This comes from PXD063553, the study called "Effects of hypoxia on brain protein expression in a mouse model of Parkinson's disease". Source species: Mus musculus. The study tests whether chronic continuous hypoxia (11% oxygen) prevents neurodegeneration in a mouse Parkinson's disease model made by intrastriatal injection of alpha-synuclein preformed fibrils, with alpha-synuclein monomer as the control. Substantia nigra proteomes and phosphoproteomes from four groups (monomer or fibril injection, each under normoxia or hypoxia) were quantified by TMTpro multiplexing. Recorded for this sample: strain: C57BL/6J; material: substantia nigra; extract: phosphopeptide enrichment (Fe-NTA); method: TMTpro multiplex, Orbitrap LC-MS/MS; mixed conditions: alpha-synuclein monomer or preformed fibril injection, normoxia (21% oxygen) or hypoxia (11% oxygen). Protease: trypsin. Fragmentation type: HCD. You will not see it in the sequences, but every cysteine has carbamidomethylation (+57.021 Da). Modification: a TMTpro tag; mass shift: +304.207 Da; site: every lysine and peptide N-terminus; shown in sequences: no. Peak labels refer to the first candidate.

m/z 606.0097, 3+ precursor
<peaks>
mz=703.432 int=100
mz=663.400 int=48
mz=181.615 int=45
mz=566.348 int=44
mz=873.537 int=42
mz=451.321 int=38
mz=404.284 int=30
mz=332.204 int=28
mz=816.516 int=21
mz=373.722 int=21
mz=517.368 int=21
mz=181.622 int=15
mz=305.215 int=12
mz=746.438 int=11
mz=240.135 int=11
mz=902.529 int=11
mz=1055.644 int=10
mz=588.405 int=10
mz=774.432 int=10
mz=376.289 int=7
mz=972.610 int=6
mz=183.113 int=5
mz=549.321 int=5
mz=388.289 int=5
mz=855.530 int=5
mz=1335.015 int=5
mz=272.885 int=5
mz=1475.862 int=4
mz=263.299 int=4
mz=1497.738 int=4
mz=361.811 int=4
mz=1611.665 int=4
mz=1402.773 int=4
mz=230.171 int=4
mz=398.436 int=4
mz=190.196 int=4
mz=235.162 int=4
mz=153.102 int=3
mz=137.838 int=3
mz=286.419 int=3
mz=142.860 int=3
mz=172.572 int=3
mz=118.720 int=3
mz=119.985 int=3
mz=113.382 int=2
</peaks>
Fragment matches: 451.321 [y1], 566.348 [y2], 663.400 [y3], 332.204 [y3²⁺], 404.284 [b1], 517.368 [b2], 588.405 [b3], 703.432 [b4], 816.516 [b5], 873.537 [b6], 972.610 [b7], 549.321 [y2-NH3], 746.438 [y4-H3PO4], 373.722 [y4-H3PO4²⁺], 902.529 [y6-H3PO4], 855.530 [b6-H2O], 1055.644 [b8-H3PO4], 376.289 [a1], 305.215 [tag ion]
Interpretation: VLADLGVT[Phospho]PDK
Match confidence: secure
Competing matches: none
Modified residues: phosphorylation on T8 | Calculated monoisotopic mass: 1815.0040 Da | Precursor error: +1.8 ppm | Bonds covered: 10 of 10 | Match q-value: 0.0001 | Source protein: Protein kinase C epsilon type (Prkce, P16054) | Position in protein: 302-312